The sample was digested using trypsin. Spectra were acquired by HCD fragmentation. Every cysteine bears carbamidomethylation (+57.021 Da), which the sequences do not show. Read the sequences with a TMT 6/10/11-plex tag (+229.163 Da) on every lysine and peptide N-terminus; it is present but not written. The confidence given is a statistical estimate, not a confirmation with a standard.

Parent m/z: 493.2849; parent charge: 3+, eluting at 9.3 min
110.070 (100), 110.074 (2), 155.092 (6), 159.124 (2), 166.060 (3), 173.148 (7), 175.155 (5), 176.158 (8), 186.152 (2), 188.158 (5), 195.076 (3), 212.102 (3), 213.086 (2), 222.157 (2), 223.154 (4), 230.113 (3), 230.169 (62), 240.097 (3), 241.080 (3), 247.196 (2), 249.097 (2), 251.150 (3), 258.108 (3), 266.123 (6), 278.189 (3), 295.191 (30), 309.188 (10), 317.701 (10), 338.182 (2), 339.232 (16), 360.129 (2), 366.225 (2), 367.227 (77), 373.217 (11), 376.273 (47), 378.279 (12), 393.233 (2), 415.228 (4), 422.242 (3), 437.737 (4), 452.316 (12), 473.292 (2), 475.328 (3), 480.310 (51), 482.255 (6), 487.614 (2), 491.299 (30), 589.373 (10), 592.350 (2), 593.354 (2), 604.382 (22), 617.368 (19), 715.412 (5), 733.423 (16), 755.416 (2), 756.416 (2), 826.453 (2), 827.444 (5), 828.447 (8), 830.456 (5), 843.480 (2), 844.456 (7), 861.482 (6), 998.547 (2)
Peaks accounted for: 376.273 y1+ +K, 491.299 y2+ +D, 604.382 y3+ +L, 733.423 y4+ +E, 861.482 y5+ +Q, 998.547 y6+ +H, 367.227 b1+ +H, 480.310 b2+ +I, 617.368 b3+ +H, 309.188 b3++, 373.217 b4++ +Q, 437.737 b5++ +E, 473.292 y2-H2O+, 715.412 y4-H2O+, 843.480 y5-H2O+, 844.456 y5-NH3+, 422.242 y5-H2O++, 339.232 a1+, 452.316 a2+, 589.373 a3+, 487.614 parent-NH3+++, 223.154 int. IH-CO, 230.113 int. QE-CO, 240.097 int. QE-H2O, 251.150 int. IH, 258.108 int. QE, 266.123 int. HQ, 110.070 imm H, 230.169 intact tag
Proposed peptide: HIHQELDK - 0.99
Elemental formula: C60[13C]8H110N16[15N]2O18
Matched intensity: 77%
Backbone bonds with an ion: 7 of 7
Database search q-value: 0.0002
Residues whose order the peaks leave open: none